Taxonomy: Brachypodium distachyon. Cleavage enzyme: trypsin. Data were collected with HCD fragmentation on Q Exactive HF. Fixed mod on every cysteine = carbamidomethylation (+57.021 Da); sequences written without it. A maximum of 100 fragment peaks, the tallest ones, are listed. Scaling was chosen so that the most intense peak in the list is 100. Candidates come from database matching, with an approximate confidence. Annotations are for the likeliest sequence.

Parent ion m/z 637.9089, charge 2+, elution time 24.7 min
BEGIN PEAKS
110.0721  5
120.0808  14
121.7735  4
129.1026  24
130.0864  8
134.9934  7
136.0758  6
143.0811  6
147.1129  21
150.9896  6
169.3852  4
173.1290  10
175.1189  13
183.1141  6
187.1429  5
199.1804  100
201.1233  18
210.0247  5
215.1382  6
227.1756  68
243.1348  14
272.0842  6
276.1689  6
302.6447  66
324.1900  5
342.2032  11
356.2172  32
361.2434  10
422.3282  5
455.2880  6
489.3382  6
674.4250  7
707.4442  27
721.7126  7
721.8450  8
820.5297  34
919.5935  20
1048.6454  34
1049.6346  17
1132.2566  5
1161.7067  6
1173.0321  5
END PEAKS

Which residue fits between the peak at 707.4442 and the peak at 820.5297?
The match is leucine or isoleucine (L/I): gap 113.0855, residue mass 113.0841.

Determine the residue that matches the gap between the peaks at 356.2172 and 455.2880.
The gap comes to 99.0708. The residue that fits is valine (V), residue mass 99.0684.

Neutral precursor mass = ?
The calculation (m/z − 1.00728) × 2 returns 1273.803 Da.

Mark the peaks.
* 147.1129 = y1 +K
* 361.2434 = y3 +TL
* 489.3382 = y4 +K
* 707.4442 = y6 +AF
* 820.5297 = y7 +L
* 919.5935 = y8 +V
* 1048.6454 = y9 +E
* 227.1756 = b2 +IL
* 356.2172 = b3 +E
* 455.2880 = b4 +V
* 129.1026 = y1-H2O
* 130.0864 = y1-NH3
* 199.1804 = a2
* 187.1429 = int. TL-CO
* 215.1382 = int. TL
* 243.1348 = int. LE
* 276.1689 = int. FK
* 324.1900 = int. LEV-H2O
* 342.2032 = int. LEV
* 120.0808 = imm. F

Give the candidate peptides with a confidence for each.
ILEVLAFKTLK
Match confidence: firm

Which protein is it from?
RRM domain-containing protein (LOC100841222, I1HLM8), residues 51 to 61.

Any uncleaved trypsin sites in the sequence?
1, after K8.

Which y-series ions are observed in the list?
y1, y3, y4, y6, y7, y8 and y9.

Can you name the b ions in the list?
b2, b3 and b4.